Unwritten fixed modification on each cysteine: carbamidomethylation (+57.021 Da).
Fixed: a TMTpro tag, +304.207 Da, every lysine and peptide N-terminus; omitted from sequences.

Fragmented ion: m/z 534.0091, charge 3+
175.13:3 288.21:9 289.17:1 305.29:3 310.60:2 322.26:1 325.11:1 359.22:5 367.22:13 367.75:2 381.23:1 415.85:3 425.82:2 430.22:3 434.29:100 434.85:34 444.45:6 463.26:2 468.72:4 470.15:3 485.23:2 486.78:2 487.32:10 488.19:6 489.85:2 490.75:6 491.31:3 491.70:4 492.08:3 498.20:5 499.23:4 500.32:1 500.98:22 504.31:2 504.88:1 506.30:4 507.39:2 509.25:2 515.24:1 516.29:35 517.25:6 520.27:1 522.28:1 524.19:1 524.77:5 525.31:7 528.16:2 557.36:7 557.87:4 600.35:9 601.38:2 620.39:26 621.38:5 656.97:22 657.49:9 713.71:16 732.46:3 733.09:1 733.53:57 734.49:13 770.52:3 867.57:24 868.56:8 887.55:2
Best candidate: TTLLPGLLQALR, probability 99%
Chemical formula: C67[13C]7H131N17[15N]2O19; Calculated mass: 1599.0044 Da; Error: +0.7 ppm; Explained intensity: 66%; Bonds covered: 9 of 11; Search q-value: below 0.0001; Protein match: Phenylalanine--tRNA ligase beta subunit (pheT, A0A291Q3X9); Observed mass: 1599.005 Da
Fragment annotation:
175.13: y1
288.21: y2
359.22: y3
487.32: y4
600.35: y5
770.52: y7
867.57: y8
434.29: y8²⁺
490.75: y9²⁺
620.39: b3
733.53: b4
367.22: b4²⁺
887.55: b6
444.45: b6²⁺
500.98: b7²⁺
557.36: b8²⁺
656.97: b10²⁺
713.71: b11²⁺
601.38: y5 iso1
734.49: b4 iso1
868.56: y8 iso1

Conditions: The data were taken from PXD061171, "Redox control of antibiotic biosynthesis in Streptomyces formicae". Sampled organism(s): Streptomyces formicae. Experimental condition: material: whole-cell biomass; medium: SFM agar; time: 5 days growth. Peptides were produced with trypsin as the protease. The spectra come from Orbitrap Eclipse, and fragmentation was by CID. Fragment tolerance: 0.5 m/z.